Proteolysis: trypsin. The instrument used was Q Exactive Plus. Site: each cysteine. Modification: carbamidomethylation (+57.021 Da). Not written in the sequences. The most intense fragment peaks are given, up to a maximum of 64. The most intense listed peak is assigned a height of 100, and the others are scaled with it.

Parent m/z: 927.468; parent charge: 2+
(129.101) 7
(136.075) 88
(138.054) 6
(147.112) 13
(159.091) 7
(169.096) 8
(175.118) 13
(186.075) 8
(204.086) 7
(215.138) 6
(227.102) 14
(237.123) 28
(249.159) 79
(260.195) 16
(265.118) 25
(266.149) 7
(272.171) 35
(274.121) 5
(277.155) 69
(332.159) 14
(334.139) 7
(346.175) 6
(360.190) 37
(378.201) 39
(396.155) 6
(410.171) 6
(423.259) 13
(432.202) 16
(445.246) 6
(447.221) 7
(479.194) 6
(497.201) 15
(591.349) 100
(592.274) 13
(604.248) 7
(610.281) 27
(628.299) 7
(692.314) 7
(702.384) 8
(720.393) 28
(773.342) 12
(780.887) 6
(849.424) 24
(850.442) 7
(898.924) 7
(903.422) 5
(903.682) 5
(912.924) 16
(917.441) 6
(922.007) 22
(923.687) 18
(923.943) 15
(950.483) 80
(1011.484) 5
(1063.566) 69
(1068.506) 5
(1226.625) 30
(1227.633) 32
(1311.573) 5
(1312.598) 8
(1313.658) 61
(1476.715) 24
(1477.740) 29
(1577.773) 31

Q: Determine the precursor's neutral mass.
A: 1852.921 Da, found by subtracting 1.00728 from the m/z and multiplying the difference by 2.

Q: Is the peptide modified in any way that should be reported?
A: None to report.

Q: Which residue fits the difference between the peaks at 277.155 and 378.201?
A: The gap is 101.046, which matches threonine (T), residue mass 101.048.

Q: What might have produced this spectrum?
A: IYTYSYLTEEPAYLK (99%)

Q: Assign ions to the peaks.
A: [(129.101, "y1-H2O+"), (136.075, "immonium Y"), (147.112, "y1+"), (169.096, "internal PA"), (215.138, "internal LT"), (227.102, "internal EP"), (237.123, "internal YT-CO"), (249.159, "a2+"), (260.195, "y2+"), (265.118, "internal YT"), (277.155, "b2+"), (332.159, "internal PAY"), (360.190, "b3-H2O+"), (378.201, "b3+"), (423.259, "y3+"), (445.246, "internal PAYL"), (591.349, "y5+"), (610.281, "b5-H2O+"), (628.299, "b5+"), (702.384, "y6-H2O+"), (720.393, "y6+"), (773.342, "b6-H2O+"), (780.887, "y13-NH3++"), (849.424, "y7+"), (950.483, "y8+"), (1063.566, "y9+"), (1226.625, "y10+"), (1227.633, "y10+ M+1"), (1313.658, "y11+"), (1476.715, "y12+"), (1577.773, "y13+")]

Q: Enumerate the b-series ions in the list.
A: b2, b3 and b5.

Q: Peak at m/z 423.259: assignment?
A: m/z 423.259 = y3+; the last 3 residues (YLK), charge 1+.